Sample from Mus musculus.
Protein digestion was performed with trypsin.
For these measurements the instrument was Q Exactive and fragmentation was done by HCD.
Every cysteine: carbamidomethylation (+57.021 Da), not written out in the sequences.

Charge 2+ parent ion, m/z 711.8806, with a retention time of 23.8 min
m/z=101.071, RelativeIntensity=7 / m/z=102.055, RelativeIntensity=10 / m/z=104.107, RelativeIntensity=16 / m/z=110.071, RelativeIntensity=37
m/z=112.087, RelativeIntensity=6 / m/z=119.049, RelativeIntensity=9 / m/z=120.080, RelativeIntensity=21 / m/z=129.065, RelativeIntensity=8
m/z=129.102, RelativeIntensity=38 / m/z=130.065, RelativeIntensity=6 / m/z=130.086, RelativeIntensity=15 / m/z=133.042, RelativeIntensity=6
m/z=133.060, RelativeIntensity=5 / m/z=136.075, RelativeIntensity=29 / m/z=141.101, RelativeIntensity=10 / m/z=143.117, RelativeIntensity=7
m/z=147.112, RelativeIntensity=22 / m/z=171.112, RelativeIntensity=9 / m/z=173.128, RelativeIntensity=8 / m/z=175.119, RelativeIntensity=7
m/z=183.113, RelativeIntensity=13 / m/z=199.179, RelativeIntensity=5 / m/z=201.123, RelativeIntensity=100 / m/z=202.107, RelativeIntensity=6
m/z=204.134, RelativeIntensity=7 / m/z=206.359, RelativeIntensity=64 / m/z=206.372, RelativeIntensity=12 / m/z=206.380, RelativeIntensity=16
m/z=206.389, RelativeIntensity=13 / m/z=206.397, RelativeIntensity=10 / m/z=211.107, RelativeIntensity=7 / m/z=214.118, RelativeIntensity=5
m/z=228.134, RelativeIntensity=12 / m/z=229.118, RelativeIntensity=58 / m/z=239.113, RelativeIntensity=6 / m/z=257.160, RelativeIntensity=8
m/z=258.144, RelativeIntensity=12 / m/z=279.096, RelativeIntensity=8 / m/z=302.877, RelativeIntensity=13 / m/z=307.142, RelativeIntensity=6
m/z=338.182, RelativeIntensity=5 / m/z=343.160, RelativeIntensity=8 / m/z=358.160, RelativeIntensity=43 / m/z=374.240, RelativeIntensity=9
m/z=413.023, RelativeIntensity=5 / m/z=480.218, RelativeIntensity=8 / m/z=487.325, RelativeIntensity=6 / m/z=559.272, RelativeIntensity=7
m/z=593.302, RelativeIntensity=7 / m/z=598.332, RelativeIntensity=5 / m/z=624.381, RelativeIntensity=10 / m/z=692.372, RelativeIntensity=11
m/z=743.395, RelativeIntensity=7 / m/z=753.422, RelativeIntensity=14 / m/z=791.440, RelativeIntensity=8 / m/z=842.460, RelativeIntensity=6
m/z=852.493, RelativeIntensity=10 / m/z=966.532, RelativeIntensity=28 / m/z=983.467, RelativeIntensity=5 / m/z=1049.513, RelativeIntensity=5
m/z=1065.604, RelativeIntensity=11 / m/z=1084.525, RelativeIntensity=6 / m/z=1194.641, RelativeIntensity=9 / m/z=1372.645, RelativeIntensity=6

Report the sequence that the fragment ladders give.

Taking the precursor at m/z 711.8806 with its charge of 2+, we get a neutral mass of 1421.747 Da.

The y series is read from the C-terminus and starts from water plus a proton (19.018):
y1 147.112: +128.094 = K
y3 374.240: +227.128 = a gap that could be A + R, or L/I + N, or Q + V
y4 487.325: +113.085 = L/I
y5 624.381: +137.056 = H
y6 753.422: +129.041 = E
y7 852.493: +99.071 = V
y8 966.532: +114.039 = N
y9 1065.604: +99.072 = V
y10 1194.641: +129.037 = a mass that would fit E
From the final y ion to the whole peptide (MH+): 228.11 = a gap that could be D + L/I, or E + V, or M + P

b series (read from the N-terminus; start 1.007, a proton):
b2 229.118: +228.111 = a gap that could be D + L/I, or E + V, or M + P
b3 358.160: +129.042 = a mass that would fit E
b ion 1049.513: +691.353 = a stretch of undetermined residues
Difference between MH+ less water and the last b ion: 355.23 = a stretch of undetermined residues

Reading, N- to C-terminus: [gap 228.111][gap 129.042]VNVEHL[gap 227.128]K (unresolved stretches are given as masses). Mass does not tell L from I, so L stands for either.

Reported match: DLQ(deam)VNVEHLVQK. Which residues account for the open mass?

228.111 = DL (calculated 228.111)
129.042 = Q(deam) (calculated 129.043)
227.128 = VQ (calculated 227.127)
Calculated mass 1421.751 Da; observed 1421.747 Da.

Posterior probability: 99%
Peak labels: 147.112 (y1); 374.240 (y3); 487.325 (y4); 624.381 (y5); 753.422 (y6); 852.493 (y7); 966.532 (y8); 1065.604 (y9); 1194.641 (y10); 229.118 (b2); 358.160 (b3); 1049.513 (b9); 129.102 (y1-H2O); 130.086 (y1-NH3); 257.160 (y2-H2O); 258.144 (y2-NH3); 211.107 (b2-H2O); 201.123 (a2); 214.118 (int VN); 228.134 (int VQ); 343.160 (int Q(deam)VN); 480.218 (int NVEH); 101.071 (Q immonium); 102.055 (E immonium); 110.071 (H immonium)